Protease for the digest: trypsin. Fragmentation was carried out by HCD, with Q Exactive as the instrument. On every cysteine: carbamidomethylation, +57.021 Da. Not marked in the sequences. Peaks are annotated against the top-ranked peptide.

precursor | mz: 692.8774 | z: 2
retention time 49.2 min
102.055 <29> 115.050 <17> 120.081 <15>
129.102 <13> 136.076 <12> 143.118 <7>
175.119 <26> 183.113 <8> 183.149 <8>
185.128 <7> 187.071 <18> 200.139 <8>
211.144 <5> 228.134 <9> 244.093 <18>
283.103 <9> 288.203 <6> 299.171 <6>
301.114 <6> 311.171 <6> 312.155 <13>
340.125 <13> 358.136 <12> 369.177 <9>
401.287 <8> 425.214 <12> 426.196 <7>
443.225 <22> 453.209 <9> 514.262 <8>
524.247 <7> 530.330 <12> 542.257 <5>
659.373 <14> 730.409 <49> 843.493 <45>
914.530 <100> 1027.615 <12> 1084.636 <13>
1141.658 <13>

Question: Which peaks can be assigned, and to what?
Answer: E immonium 102.055, b2 115.050, y1 175.119, int. IA 185.128, int. GE 187.071, int. GGI 228.134, b3 244.093, b4-H2O 283.103, y2 288.203, int. GGIA 299.171, b4 301.114, b5-H2O 340.125, b5 358.136, y3 401.287, b6-H2O 453.209, a7 514.262, b7-H2O 524.247, y4 530.330, b7 542.257, y5 659.373, y6 730.409, y7 843.493, y8 914.530, y9 1027.615, y10 1084.636, y11 1141.658

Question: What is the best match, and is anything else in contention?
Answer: GGEGGIALAEELIR (near certain)

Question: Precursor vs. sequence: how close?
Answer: The calculated m/z equals 692.8752; accordingly, the error equals +3.2 ppm.

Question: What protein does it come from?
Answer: Formate--tetrahydrofolate ligase (fhs2, F4LTH5, Tepidanaerobacter acetatoxydans), residues 414 to 427.

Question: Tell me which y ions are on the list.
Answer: y1, y2, y3, y4, y5, y6, y7, y8, y9, y10 and y11.

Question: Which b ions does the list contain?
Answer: b2, b3, b4, b5 and b7.